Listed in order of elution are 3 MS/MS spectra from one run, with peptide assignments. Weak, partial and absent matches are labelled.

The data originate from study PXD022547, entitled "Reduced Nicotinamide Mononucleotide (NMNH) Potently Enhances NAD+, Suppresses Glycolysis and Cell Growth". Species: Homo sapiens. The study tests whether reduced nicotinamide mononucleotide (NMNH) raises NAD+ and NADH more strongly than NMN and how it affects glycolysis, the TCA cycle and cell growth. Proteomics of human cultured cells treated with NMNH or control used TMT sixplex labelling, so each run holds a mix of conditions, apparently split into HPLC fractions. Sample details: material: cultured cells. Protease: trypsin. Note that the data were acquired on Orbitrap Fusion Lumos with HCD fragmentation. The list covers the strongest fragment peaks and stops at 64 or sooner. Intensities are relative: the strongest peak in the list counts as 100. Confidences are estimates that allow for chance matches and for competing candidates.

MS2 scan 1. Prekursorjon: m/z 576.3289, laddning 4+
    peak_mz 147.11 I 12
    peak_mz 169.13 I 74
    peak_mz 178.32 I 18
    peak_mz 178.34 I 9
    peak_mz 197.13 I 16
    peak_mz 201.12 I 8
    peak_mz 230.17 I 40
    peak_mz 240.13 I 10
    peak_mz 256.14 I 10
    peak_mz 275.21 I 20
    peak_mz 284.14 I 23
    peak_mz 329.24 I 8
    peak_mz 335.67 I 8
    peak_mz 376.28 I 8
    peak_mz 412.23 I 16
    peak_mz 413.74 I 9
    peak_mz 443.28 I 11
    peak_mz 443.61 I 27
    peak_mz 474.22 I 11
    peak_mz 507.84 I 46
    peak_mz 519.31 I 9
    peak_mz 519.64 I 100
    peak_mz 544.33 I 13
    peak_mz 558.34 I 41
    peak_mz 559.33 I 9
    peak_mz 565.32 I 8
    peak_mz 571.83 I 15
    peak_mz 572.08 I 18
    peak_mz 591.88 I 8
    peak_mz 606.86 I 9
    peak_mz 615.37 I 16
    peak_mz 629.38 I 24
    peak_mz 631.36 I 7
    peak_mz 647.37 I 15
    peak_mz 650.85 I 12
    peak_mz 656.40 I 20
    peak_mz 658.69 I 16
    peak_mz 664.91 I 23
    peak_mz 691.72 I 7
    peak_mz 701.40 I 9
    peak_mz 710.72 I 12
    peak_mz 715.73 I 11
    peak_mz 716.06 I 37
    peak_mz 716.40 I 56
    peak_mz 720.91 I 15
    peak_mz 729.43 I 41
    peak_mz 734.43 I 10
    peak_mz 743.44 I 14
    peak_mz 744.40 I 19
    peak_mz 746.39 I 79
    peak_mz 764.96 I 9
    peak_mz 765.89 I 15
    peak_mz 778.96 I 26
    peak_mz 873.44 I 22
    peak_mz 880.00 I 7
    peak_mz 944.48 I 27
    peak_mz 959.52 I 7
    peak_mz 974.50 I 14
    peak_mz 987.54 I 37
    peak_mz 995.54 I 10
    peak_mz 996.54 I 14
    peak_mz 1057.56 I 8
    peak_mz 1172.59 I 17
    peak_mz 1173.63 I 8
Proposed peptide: [+229.1629]-VGGTSDVEVNEK[+229.1629]K[+229.1629]D[-18.0106]R
Posterior probability: 70%
Other contenders: [+229.1629]-VGGTSDVEVNE[-18.0106]K[+229.1629]K[+229.1629]DR 15%
Species: Homo sapiens
Identified fragments (best match):
    peak_mz 147.11 I 12 ion unassigned
    peak_mz 169.13 I 74 ion unassigned
    peak_mz 178.32 I 18 ion unassigned
    peak_mz 178.34 I 9 ion unassigned
    peak_mz 197.13 I 16 ion unassigned
    peak_mz 201.12 I 8 ion unassigned
    peak_mz 230.17 I 40 ion whole tag
    peak_mz 240.13 I 10 ion unassigned
    peak_mz 256.14 I 10 ion unassigned
    peak_mz 275.21 I 20 ion unassigned
    peak_mz 284.14 I 23 ion unassigned
    peak_mz 329.24 I 8 ion b1+
    peak_mz 335.67 I 8 ion unassigned
    peak_mz 376.28 I 8 ion unassigned
    peak_mz 412.23 I 16 ion unassigned
    peak_mz 413.74 I 9 ion unassigned
    peak_mz 443.28 I 11 ion b3+
    peak_mz 443.61 I 27 ion y7+++
    peak_mz 474.22 I 11 ion unassigned
    peak_mz 507.84 I 46 ion unassigned
    peak_mz 519.31 I 9 ion unassigned
    peak_mz 519.64 I 100 ion y9+++
    peak_mz 544.33 I 13 ion b4+
    peak_mz 558.34 I 41 ion unassigned
    peak_mz 559.33 I 9 ion unassigned
    peak_mz 565.32 I 8 ion unassigned
    peak_mz 571.83 I 15 ion prec-H2O++++
    peak_mz 572.08 I 18 ion prec-NH3++++
    peak_mz 591.88 I 8 ion unassigned
    peak_mz 606.86 I 9 ion y6-NH3++
    peak_mz 615.37 I 16 ion y6++
    peak_mz 629.38 I 24 ion unassigned
    peak_mz 631.36 I 7 ion b5+
    peak_mz 647.37 I 15 ion unassigned
    peak_mz 650.85 I 12 ion unassigned
    peak_mz 656.40 I 20 ion y7-NH3++
    peak_mz 658.69 I 16 ion y14+++
    peak_mz 664.91 I 23 ion y7++
    peak_mz 691.72 I 7 ion unassigned
    peak_mz 701.40 I 9 ion unassigned
    peak_mz 710.72 I 12 ion unassigned
    peak_mz 715.73 I 11 ion unassigned
    peak_mz 716.06 I 37 ion unassigned
    peak_mz 716.40 I 56 ion unassigned
    peak_mz 720.91 I 15 ion y8-NH3++
    peak_mz 729.43 I 41 ion y8++
    peak_mz 734.43 I 10 ion unassigned
    peak_mz 743.44 I 14 ion unassigned
    peak_mz 744.40 I 19 ion unassigned
    peak_mz 746.39 I 79 ion b6+
    peak_mz 764.96 I 9 ion unassigned
    peak_mz 765.89 I 15 ion unassigned
    peak_mz 778.96 I 26 ion y9++
    peak_mz 873.44 I 22 ion unassigned
    peak_mz 880.00 I 7 ion y11++
    peak_mz 944.48 I 27 ion unassigned
    peak_mz 959.52 I 7 ion unassigned
    peak_mz 974.50 I 14 ion b8+
    peak_mz 987.54 I 37 ion y14++
    peak_mz 995.54 I 10 ion unassigned
    peak_mz 996.54 I 14 ion unassigned
    peak_mz 1057.56 I 8 ion unassigned
    peak_mz 1172.59 I 17 ion unassigned
    peak_mz 1173.63 I 8 ion unassigned

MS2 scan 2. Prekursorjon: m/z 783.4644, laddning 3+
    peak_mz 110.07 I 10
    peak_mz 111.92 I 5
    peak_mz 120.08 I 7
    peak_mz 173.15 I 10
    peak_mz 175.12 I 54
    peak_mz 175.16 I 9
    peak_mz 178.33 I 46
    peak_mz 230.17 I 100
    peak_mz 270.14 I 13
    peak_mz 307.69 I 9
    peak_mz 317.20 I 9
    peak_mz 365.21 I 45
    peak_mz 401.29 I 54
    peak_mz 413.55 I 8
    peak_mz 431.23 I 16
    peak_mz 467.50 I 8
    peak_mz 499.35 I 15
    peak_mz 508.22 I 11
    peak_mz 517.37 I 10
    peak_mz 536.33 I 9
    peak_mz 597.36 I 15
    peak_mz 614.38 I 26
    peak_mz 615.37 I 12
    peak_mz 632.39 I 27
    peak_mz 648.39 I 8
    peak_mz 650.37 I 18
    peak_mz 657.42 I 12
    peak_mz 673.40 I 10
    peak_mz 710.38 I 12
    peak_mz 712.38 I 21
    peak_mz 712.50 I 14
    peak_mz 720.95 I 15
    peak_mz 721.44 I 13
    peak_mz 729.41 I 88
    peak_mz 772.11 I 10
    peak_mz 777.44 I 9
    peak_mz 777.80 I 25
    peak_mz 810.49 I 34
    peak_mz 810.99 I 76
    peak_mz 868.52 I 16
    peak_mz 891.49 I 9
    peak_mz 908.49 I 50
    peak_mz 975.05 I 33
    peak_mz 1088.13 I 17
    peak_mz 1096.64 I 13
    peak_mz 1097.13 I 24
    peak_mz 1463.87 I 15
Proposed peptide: [+229.1629]-LRDN[+0.9840]GLLAK[+229.1629]PTHGDIIR
Posterior probability: 40%
Identified fragments:
    peak_mz 110.07 I 10 ion imm(H)
    peak_mz 111.92 I 5 ion unassigned
    peak_mz 120.08 I 7 ion unassigned
    peak_mz 173.15 I 10 ion unassigned
    peak_mz 175.12 I 54 ion y1+
    peak_mz 175.16 I 9 ion unassigned
    peak_mz 178.33 I 46 ion unassigned
    peak_mz 230.17 I 100 ion whole tag
    peak_mz 270.14 I 13 ion unassigned
    peak_mz 307.69 I 9 ion b3++
    peak_mz 317.20 I 9 ion unassigned
    peak_mz 365.21 I 45 ion b4++
    peak_mz 401.29 I 54 ion y3+
    peak_mz 413.55 I 8 ion unassigned
    peak_mz 431.23 I 16 ion unassigned
    peak_mz 467.50 I 8 ion unassigned
    peak_mz 499.35 I 15 ion b2+
    peak_mz 508.22 I 11 ion unassigned
    peak_mz 517.37 I 10 ion unassigned
    peak_mz 536.33 I 9 ion unassigned
    peak_mz 597.36 I 15 ion b3-NH3+
    peak_mz 614.38 I 26 ion b3+
    peak_mz 615.37 I 12 ion unassigned
    peak_mz 632.39 I 27 ion unassigned
    peak_mz 648.39 I 8 ion unassigned
    peak_mz 650.37 I 18 ion unassigned
    peak_mz 657.42 I 12 ion unassigned
    peak_mz 673.40 I 10 ion unassigned
    peak_mz 710.38 I 12 ion unassigned
    peak_mz 712.38 I 21 ion b4-NH3+
    peak_mz 712.50 I 14 ion unassigned
    peak_mz 720.95 I 15 ion b9++
    peak_mz 721.44 I 13 ion unassigned
    peak_mz 729.41 I 88 ion b4+
    peak_mz 772.11 I 10 ion unassigned
    peak_mz 777.44 I 9 ion unassigned
    peak_mz 777.80 I 25 ion unassigned
    peak_mz 810.49 I 34 ion y13++
    peak_mz 810.99 I 76 ion b11-H2O++
    peak_mz 868.52 I 16 ion unassigned
    peak_mz 891.49 I 9 ion unassigned
    peak_mz 908.49 I 50 ion y8+
    peak_mz 975.05 I 33 ion unassigned
    peak_mz 1088.13 I 17 ion unassigned
    peak_mz 1096.64 I 13 ion unassigned
    peak_mz 1097.13 I 24 ion unassigned
    peak_mz 1463.87 I 15 ion unassigned

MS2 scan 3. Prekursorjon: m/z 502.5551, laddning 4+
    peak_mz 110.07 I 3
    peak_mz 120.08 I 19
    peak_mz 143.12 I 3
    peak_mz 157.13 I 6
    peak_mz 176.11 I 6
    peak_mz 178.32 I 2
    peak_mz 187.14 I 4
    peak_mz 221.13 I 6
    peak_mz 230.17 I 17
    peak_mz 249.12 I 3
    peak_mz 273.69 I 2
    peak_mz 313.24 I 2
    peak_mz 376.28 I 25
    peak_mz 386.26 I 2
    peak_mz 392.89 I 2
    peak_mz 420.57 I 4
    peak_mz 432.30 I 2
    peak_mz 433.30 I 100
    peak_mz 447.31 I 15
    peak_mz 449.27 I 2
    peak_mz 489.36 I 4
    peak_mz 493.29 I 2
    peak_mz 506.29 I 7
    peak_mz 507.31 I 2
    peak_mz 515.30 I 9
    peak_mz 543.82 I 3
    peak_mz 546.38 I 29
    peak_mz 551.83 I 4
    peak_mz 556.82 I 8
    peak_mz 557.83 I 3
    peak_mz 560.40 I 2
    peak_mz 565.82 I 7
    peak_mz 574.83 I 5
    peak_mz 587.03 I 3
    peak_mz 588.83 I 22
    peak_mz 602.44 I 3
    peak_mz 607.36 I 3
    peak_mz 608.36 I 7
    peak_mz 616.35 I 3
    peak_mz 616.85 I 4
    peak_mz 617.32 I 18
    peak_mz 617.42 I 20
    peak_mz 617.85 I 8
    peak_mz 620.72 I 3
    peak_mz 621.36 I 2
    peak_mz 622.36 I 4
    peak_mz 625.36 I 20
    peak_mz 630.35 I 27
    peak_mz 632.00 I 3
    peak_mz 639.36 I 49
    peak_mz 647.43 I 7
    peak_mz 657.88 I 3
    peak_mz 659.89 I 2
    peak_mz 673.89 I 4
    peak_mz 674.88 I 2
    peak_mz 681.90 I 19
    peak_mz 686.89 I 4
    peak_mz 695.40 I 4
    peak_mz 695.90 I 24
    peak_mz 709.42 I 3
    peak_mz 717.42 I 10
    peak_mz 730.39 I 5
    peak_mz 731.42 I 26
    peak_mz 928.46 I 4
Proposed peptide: FTLRDEGK[+229.1629]TIAIGK[+229.1629]
Posterior probability: 99%
Explained intensity: 61%
Bonds covered: 8 of 13
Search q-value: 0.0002
Identified fragments:
    peak_mz 110.07 I 3 ion unassigned
    peak_mz 120.08 I 19 ion imm(F)
    peak_mz 143.12 I 3 ion unassigned
    peak_mz 157.13 I 6 ion unassigned
    peak_mz 176.11 I 6 ion unassigned
    peak_mz 178.32 I 2 ion unassigned
    peak_mz 187.14 I 4 ion unassigned
    peak_mz 221.13 I 6 ion a2+
    peak_mz 230.17 I 17 ion whole tag
    peak_mz 249.12 I 3 ion b2+
    peak_mz 273.69 I 2 ion y3++
    peak_mz 313.24 I 2 ion unassigned
    peak_mz 376.28 I 25 ion y1+
    peak_mz 386.26 I 2 ion unassigned
    peak_mz 392.89 I 2 ion b8+++
    peak_mz 420.57 I 4 ion unassigned
    peak_mz 432.30 I 2 ion unassigned
    peak_mz 433.30 I 100 ion y2+
    peak_mz 447.31 I 15 ion unassigned
    peak_mz 449.27 I 2 ion unassigned
    peak_mz 489.36 I 4 ion unassigned
    peak_mz 493.29 I 2 ion unassigned
    peak_mz 506.29 I 7 ion unassigned
    peak_mz 507.31 I 2 ion unassigned
    peak_mz 515.30 I 9 ion unassigned
    peak_mz 543.82 I 3 ion unassigned
    peak_mz 546.38 I 29 ion y3+
    peak_mz 551.83 I 4 ion unassigned
    peak_mz 556.82 I 8 ion unassigned
    peak_mz 557.83 I 3 ion unassigned
    peak_mz 560.40 I 2 ion unassigned
    peak_mz 565.82 I 7 ion unassigned
    peak_mz 574.83 I 5 ion unassigned
    peak_mz 587.03 I 3 ion y12+++
    peak_mz 588.83 I 22 ion b8++
    peak_mz 602.44 I 3 ion unassigned
    peak_mz 607.36 I 3 ion unassigned
    peak_mz 608.36 I 7 ion unassigned
    peak_mz 616.35 I 3 ion unassigned
    peak_mz 616.85 I 4 ion unassigned
    peak_mz 617.32 I 18 ion unassigned
    peak_mz 617.42 I 20 ion y4+
    peak_mz 617.85 I 8 ion unassigned
    peak_mz 620.72 I 3 ion y13+++
    peak_mz 621.36 I 2 ion unassigned
    peak_mz 622.36 I 4 ion unassigned
    peak_mz 625.36 I 20 ion unassigned
    peak_mz 630.35 I 27 ion b9-H2O++
    peak_mz 632.00 I 3 ion unassigned
    peak_mz 639.36 I 49 ion b9++
    peak_mz 647.43 I 7 ion unassigned
    peak_mz 657.88 I 3 ion unassigned
    peak_mz 659.89 I 2 ion unassigned
    peak_mz 673.89 I 4 ion unassigned
    peak_mz 674.88 I 2 ion unassigned
    peak_mz 681.90 I 19 ion unassigned
    peak_mz 686.89 I 4 ion b10-H2O++
    peak_mz 695.40 I 4 ion unassigned
    peak_mz 695.90 I 24 ion b10++
    peak_mz 709.42 I 3 ion unassigned
    peak_mz 717.42 I 10 ion unassigned
    peak_mz 730.39 I 5 ion unassigned
    peak_mz 731.42 I 26 ion b11++
    peak_mz 928.46 I 4 ion unassigned